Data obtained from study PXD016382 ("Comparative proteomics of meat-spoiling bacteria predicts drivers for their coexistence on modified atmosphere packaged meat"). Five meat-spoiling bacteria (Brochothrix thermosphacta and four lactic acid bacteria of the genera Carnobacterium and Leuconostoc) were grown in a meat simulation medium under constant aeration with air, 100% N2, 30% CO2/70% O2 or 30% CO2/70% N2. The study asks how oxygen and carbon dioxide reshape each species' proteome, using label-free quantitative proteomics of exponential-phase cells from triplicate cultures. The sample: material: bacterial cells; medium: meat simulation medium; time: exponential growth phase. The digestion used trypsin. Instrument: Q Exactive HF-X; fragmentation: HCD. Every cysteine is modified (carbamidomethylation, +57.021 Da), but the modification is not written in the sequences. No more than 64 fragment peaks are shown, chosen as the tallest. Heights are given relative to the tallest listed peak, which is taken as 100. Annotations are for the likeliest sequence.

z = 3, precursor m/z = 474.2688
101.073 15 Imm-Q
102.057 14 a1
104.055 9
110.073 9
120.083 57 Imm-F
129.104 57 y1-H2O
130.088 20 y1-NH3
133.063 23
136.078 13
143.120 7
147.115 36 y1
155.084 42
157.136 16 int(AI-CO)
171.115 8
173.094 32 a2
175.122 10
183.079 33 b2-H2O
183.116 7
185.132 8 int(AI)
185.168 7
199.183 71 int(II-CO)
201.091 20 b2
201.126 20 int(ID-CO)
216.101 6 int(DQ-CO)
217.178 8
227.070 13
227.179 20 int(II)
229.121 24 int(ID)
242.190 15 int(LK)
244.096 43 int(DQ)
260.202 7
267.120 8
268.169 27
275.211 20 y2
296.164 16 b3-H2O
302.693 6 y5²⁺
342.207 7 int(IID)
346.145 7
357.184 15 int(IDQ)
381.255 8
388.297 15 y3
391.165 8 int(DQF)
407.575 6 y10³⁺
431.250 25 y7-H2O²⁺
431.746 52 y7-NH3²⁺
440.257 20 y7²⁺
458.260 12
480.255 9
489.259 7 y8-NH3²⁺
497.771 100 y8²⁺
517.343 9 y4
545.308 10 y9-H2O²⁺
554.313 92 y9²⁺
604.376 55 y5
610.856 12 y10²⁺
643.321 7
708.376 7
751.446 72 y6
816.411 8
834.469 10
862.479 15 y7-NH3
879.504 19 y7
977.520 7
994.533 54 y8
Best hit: EAIIDQFSELKK, 0.99
Chemical formula: C64H105N15O21; Calculated mass: 1419.7609 Da; Error: +16.6 ppm; Backbone bonds with an ion: 10 of 11; Neutral mass: 1419.785 Da